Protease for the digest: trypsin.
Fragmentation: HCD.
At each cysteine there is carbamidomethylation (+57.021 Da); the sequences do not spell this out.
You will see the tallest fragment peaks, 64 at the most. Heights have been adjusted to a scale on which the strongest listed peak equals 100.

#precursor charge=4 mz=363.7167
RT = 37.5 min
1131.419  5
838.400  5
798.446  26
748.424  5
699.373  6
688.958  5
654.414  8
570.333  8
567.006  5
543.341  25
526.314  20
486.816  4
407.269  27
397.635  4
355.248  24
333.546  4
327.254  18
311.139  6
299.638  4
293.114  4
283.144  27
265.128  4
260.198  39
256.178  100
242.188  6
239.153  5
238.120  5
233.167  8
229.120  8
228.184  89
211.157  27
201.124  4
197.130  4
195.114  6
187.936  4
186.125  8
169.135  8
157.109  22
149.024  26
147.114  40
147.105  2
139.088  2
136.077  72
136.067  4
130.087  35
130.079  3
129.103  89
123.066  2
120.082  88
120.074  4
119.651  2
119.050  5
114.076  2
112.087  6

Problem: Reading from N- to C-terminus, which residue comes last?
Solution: Lysine, symbol K.

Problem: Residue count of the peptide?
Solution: Residues: 12.

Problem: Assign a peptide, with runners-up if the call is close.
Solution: RVVNGKVEYFLK
Assignment confidence: 0.99

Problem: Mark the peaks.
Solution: immonium R-NH3 at 112.087, immonium F at 120.082, y1-H2O at 129.103, y1-NH3 at 130.087, immonium Y at 136.077, y1 at 147.114, int(GK) at 186.125, int(VE-CO) at 201.124, a2 at 228.184, int(VE) at 229.120, b2-NH3 at 239.153, y2-H2O at 242.188, b2 at 256.178, y2 at 260.198, int(YF-CO) at 283.144, int(EY) at 293.114, int(YF) at 311.139, a3 at 327.254, b3 at 355.248, y3 at 407.269, b5 at 526.314, y4 at 570.333, b6 at 654.414, y5 at 699.373, y6 at 798.446

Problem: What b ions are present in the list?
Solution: b2, b3, b5 and b6.